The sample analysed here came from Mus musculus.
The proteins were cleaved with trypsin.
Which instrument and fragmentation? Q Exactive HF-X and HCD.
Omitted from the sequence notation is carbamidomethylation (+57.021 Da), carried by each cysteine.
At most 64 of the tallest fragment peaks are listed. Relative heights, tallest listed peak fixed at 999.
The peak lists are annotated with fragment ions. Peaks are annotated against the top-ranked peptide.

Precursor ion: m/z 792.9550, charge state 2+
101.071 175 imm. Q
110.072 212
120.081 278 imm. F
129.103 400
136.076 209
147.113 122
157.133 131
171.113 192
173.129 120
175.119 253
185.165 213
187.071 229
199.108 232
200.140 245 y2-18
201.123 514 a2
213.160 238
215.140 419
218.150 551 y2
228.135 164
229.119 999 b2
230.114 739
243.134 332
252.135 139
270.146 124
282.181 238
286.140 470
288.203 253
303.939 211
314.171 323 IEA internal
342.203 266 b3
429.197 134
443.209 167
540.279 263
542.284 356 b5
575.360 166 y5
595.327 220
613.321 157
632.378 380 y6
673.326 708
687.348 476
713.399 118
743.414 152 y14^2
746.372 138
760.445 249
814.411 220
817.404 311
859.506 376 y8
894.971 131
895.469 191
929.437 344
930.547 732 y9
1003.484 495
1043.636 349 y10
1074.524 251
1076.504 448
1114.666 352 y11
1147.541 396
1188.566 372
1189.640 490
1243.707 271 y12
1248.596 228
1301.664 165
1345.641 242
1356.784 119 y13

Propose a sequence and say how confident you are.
{"VEIEAIAVQGPFIKA": "very high"}